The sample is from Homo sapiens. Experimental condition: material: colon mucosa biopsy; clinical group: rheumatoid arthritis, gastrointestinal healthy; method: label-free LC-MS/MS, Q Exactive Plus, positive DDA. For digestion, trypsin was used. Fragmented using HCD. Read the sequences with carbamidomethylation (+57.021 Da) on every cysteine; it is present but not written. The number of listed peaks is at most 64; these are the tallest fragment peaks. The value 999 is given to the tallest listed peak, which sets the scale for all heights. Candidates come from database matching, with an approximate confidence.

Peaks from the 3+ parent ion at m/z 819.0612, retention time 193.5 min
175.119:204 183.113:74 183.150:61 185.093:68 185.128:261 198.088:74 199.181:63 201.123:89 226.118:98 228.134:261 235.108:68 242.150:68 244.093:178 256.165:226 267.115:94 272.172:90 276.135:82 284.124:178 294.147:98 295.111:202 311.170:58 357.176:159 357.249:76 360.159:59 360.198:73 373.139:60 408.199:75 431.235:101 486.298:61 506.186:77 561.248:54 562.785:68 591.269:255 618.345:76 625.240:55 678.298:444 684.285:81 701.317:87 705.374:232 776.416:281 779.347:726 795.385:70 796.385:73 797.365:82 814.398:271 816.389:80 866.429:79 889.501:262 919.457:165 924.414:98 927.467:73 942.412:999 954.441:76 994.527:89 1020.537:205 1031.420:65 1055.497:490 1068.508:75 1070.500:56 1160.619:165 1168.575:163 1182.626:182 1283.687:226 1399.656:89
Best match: LNEESGALLQCALLYTSCAGQR picked at isotope +1
How sure: 85%
Other possibilities: other 15%
Modified residues: only the fixed ones | Elemental formula: C102H168N30O36S2 | Share of listed intensity explained: 53%
Peak annotations:
175.12: y1+ +R
360.20: y3+ +GQ
431.24: y4+ +A
591.27: y5+ +C
678.30: y6+ +S
779.35: y7+ +T
942.41: y8+ +Y
1055.50: y9+ +L
1168.58: y10+ +L
1399.66: y12+ +CA
228.13: b2+ +LN
357.18: b3+ +E
701.32: b7+
814.40: b8+ +L
927.47: b9+ +L
924.41: y8-H2O+
684.29: b7-NH3+
796.39: b8-H2O+
797.37: b8-NH3+
185.13: int AL
242.15: int LQ
244.09: int NE